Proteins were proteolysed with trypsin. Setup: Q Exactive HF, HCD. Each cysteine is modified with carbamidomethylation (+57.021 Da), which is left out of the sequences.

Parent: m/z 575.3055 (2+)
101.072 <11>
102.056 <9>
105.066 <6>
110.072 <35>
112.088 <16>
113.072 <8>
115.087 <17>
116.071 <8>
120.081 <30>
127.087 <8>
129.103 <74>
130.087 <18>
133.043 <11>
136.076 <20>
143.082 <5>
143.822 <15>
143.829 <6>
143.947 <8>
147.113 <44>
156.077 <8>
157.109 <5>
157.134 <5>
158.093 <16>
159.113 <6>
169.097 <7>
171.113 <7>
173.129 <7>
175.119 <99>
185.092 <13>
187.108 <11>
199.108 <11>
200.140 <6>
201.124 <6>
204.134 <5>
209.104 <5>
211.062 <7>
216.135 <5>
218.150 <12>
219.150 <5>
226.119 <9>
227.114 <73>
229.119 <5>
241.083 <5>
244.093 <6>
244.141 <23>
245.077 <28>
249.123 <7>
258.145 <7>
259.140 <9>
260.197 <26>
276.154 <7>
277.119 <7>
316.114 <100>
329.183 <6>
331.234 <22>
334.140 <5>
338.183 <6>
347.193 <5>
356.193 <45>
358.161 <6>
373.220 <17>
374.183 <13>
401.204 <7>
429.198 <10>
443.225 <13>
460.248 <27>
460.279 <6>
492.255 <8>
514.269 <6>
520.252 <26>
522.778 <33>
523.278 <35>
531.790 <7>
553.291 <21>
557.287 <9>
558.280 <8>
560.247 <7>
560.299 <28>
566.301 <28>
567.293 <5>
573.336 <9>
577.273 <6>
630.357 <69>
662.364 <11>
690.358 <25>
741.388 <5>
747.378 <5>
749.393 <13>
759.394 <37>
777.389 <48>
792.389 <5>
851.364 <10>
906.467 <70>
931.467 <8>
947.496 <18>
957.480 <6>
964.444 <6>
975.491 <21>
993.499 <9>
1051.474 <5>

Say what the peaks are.
y1 (175.119), b2-NH3 (227.114), y8 (906.467), y6 (630.357), b7 (777.389), y3-NH3 (356.193), y7 (759.394), y9-NH3++ (523.278), y9-H2O++ (522.778), Imm-F (120.081), parent-H2O++ (566.301), y4 (460.248), b4 (520.252), b6 (690.358), b2 (244.141), b9 (975.491), a9 (947.496), y3 (373.220), y1-NH3 (158.093), Imm-R-NH3 (112.088), b3-NH3 (374.183), int. SP (185.092), a7 (749.393), y4-NH3 (443.225), a6 (662.364), int. PT (199.108), y2-NH3 (259.140), Imm-E (102.056), y5 (573.336), a4 (492.255), int. GI (171.113), b5-NH3 (560.247), int. FE-CO (249.123), int. FE (277.119), y9++ (531.790), int. IS-CO (173.129), int. GIS (258.145), int. IS (201.124), b5 (577.273), b9-H2O (957.480), y1-H2O (157.109), y7-H2O (741.388), int. FEG (334.140)

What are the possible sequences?
1) SRFEGISPTR, 99%